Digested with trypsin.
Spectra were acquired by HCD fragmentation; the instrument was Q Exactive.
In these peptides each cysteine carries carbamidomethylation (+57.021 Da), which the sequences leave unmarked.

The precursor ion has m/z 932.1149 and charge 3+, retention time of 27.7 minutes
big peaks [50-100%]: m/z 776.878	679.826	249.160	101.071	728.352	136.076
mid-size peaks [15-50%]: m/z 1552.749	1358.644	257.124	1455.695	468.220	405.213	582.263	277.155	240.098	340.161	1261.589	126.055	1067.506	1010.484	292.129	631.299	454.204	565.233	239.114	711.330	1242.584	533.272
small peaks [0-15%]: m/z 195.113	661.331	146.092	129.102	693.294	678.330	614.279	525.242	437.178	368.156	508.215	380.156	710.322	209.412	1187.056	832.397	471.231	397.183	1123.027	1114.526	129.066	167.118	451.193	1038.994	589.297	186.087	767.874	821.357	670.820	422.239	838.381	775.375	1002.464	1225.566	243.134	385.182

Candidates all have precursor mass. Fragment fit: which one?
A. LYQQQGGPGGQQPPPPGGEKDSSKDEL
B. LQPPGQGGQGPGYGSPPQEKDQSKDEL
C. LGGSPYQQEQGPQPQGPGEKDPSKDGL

A: LYQQQGGPGGQQPPPPGGEKDSSKDEL. b and y ion matches: 20 for A, 0 for B and 3 for C.

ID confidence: 0.99
Fragment assignments:
| m/z | ion |
|---|---|
| 776.878 | y15(2+) |
| 679.826 | y13(2+) |
| 249.160 | a2 |
| 101.071 | imm. Q |
| 728.352 | y14(2+) |
| 136.076 | imm. Y |
| 1552.749 | y15 |
| 1358.644 | y13 |
| 257.124 | QQ internal |
| 1455.695 | y14 |
| 468.220 | PGGQQ internal |
| 405.213 | b3 |
| 277.155 | b2 |
| 340.161 | QGGP internal |
| 1261.589 | y12 |
| 1067.506 | y22(2+) |
| 1010.484 | y20(2+) |
| 292.129 | YQ internal |
| 631.299 | y12(2+) |
| 1242.584 | b12 |
| 533.272 | b4 |
| 195.113 | PP internal |
| 661.331 | b5 |
| 678.330 | y6 |
| 1187.056 | y24-NH3(2+) |
| 832.397 | y16-NH3(2+) |
| 397.183 | y7(2+) |
| 1123.027 | y23-NH3(2+) |
| 1114.526 | b11 |
| 167.118 | PP-CO internal |
| 1038.994 | y21(2+) |
| 186.087 | QG internal |
| 767.874 | y15-H2O(2+) |
| 670.820 | y13-H2O(2+) |
| 775.375 | b7 |
| 1225.566 | b12-NH3 |
| 243.134 | y2-H2O |
| 385.182 | QQQ internal |